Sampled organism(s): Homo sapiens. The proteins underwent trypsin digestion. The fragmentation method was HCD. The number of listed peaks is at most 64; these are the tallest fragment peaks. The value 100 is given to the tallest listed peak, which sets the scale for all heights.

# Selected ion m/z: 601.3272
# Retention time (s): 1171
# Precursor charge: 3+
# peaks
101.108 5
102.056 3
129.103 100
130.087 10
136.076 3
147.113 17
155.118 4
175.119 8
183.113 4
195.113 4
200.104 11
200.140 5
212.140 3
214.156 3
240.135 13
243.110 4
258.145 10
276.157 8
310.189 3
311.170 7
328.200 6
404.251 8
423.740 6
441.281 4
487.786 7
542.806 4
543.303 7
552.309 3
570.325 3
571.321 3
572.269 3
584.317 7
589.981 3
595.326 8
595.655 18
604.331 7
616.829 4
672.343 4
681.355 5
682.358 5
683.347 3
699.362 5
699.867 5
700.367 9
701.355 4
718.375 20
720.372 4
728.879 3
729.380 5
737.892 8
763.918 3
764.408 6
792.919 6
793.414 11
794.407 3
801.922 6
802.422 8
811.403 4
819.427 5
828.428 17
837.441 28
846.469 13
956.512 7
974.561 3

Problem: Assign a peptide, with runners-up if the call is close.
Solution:
  KAQIEEEKKNAEKEK (confident, 99%)

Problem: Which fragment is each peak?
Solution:
| m/z | ion |
|---|---|
| 147.11 | y1+ |
| 276.16 | y2+ |
| 404.25 | y3+ |
| 604.33 | y5+ |
| 718.38 | y6+ |
| 846.47 | y7+ |
| 423.74 | y7++ |
| 974.56 | y8+ |
| 487.79 | y8++ |
| 552.31 | y9++ |
| 616.83 | y10++ |
| 681.36 | y11++ |
| 737.89 | y12++ |
| 801.92 | y13++ |
| 837.44 | y14++ |
| 200.14 | b2+ |
| 328.20 | b3+ |
| 441.28 | b4+ |
| 570.33 | b5+ |
| 699.36 | b6+ |
| 956.51 | b8+ |
| 542.81 | b9++ |
| 699.87 | b12++ |
| 763.92 | b13++ |
| 828.43 | b14++ |
| 129.10 | y1-H2O+ |
| 130.09 | y1-NH3+ |
| 258.15 | y2-H2O+ |
| 700.37 | y6-H2O+ |
| 701.36 | y6-NH3+ |
| 543.30 | y9-H2O++ |
| 672.34 | y11-H2O++ |
| 729.38 | y12-NH3++ |
| 792.92 | y13-H2O++ |
| 793.41 | y13-NH3++ |
| 183.11 | b2-NH3+ |
| 310.19 | b3-H2O+ |
| 311.17 | b3-NH3+ |
| 212.14 | b4-H2O++ |
| 819.43 | b14-H2O++ |
| 101.11 | a1+ |
| 595.33 | p-H2O+++ |
| 595.66 | p-NH3+++ |
| 200.10 | internal AQ |
| 102.06 | immonium E |
| 802.42 | y13++ 13C |

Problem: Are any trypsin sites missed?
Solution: No cut occurred after K1, K8, K9 and K13, so the count is 4.

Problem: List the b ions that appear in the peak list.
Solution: b2, b3, b4, b5, b6, b8, b9, b12, b13 and b14.

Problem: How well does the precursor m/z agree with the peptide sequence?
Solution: A theoretical m/z of 601.3267 puts the error at +0.9 ppm.

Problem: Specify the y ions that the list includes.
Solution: y1, y2, y3, y5, y6, y7, y8, y9, y10, y11, y12, y13 and y14.